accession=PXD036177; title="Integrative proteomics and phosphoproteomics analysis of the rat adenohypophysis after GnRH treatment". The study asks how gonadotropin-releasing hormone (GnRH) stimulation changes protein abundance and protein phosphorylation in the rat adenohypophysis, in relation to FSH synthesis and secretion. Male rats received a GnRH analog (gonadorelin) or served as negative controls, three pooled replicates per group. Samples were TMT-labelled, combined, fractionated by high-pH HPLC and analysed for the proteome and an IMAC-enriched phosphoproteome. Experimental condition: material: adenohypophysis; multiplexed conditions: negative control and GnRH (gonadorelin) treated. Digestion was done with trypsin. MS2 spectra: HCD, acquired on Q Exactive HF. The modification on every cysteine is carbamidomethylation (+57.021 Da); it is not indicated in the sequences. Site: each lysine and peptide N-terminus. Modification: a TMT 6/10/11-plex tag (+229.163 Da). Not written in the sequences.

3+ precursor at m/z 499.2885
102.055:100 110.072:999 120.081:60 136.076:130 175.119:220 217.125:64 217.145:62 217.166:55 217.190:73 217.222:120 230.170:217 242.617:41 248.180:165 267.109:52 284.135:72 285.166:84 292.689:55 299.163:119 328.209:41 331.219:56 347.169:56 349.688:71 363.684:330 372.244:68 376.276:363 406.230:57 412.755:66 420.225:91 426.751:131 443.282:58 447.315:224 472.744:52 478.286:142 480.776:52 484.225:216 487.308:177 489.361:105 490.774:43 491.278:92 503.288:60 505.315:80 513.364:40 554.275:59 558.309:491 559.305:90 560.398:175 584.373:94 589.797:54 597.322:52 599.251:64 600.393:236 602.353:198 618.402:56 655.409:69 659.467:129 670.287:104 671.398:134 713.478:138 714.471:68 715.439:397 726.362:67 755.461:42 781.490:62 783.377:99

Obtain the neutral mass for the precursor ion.
First m/z − 1.00728, then × 3: 1494.844 Da.

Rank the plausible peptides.
GTVIIIAN[Deamidated]HGDR
Confidence: near certain
Other possibilities: nothing close

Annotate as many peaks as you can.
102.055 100 unknown
110.072 999 imm(H)
120.081 60 unknown
136.076 130 unknown
175.119 220 y1
217.125 64 unknown
217.145 62 unknown
217.166 55 unknown
217.190 73 unknown
217.222 120 unknown
230.170 217 intact tag
242.617 41 y4++
248.180 165 unknown
267.109 52 unknown
284.135 72 unknown
285.166 84 unknown
292.689 55 unknown
299.163 119 unknown
328.209 41 unknown
331.219 56 unknown
347.169 56 y3
349.688 71 unknown
363.684 330 unknown
372.244 68 unknown
376.276 363 unknown
406.230 57 unknown
412.755 66 unknown
420.225 91 unknown
426.751 131 unknown
443.282 58 unknown
447.315 224 unknown
472.744 52 unknown
478.286 142 unknown
480.776 52 unknown
484.225 216 y4
487.308 177 b3
489.361 105 unknown
490.774 43 unknown
491.278 92 unknown
503.288 60 unknown
505.315 80 unknown
513.364 40 unknown
554.275 59 unknown
558.309 491 unknown
559.305 90 unknown
560.398 175 unknown
584.373 94 unknown
589.797 54 unknown
597.322 52 unknown
599.251 64 y5
600.393 236 b4
602.353 198 unknown
618.402 56 unknown
655.409 69 unknown
659.467 129 unknown
670.287 104 y6
671.398 134 unknown
713.478 138 b5
714.471 68 unknown
715.439 397 unknown
726.362 67 unknown
755.461 42 unknown
781.490 62 unknown
783.377 99 y7

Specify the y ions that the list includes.
y1, y3, y4, y5, y6 and y7.

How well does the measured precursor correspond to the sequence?
Expected m/z 499.2859; deviation +5.3 ppm.